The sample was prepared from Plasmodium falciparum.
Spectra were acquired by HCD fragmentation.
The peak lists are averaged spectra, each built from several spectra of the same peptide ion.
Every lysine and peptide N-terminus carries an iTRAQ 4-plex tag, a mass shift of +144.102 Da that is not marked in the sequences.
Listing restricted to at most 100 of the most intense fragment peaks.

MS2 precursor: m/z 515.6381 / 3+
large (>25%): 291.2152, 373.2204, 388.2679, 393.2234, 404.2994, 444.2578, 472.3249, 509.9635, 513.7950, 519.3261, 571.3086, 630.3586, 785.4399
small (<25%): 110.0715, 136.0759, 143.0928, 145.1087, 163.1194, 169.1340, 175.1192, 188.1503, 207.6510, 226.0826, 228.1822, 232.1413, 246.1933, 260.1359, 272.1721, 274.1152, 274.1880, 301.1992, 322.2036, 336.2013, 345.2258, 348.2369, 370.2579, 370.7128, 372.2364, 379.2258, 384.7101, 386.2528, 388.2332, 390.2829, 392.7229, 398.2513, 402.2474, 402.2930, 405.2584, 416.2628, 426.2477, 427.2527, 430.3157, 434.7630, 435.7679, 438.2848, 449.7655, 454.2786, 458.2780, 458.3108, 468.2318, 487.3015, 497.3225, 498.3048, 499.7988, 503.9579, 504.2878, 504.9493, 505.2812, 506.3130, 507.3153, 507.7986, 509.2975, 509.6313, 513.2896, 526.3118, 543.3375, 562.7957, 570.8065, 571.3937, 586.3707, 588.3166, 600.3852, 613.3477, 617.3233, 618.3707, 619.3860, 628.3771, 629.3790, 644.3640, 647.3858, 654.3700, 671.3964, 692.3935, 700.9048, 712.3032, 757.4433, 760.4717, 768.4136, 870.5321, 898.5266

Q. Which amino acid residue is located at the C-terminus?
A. K = lysine.

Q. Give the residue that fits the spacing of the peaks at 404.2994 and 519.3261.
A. The two peaks differ by 115.0267; this matches aspartate (D), residue mass 115.0269.

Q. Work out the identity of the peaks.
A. 291.2152 -> y1 | 404.2994 -> y2 | 519.3261 -> y3 | 647.3858 -> y4 | 760.4717 -> y5 | 644.3640 -> y9++ | 207.6510 -> b2++ | 543.3375 -> b3 | 272.1721 -> b3++ | 671.3964 -> b4 | 336.2013 -> b4++ | 785.4399 -> b5 | 393.2234 -> b5++ | 898.5266 -> b6 | 449.7655 -> b6++ | 513.7950 -> b7++ | 571.3086 -> b8++ | 274.1880 -> y1-NH3 | 629.3790 -> y4-H2O | 630.3586 -> y4-NH3 | 526.3118 -> b3-NH3 | 654.3700 -> b4-NH3 | 768.4136 -> b5-NH3 | 384.7101 -> b5-NH3++ | 505.2812 -> b7-NH3++ | 562.7957 -> b8-NH3++ | 757.4433 -> a5 | 870.5321 -> a6 | 509.6313 -> precursor-H2O+++ | 509.9635 -> precursor-NH3+++ | 145.1087 -> tag ion

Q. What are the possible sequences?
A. IREQNLQDIK (prob. 99%)

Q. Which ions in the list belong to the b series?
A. b2, b3, b4, b5, b6, b7 and b8.

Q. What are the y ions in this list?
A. y1, y2, y3, y4, y5 and y9.

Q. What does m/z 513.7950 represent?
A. m/z: 513.7950 | Ion: b7++ | Description: the first 7 residues (IREQNLQ), charge 2+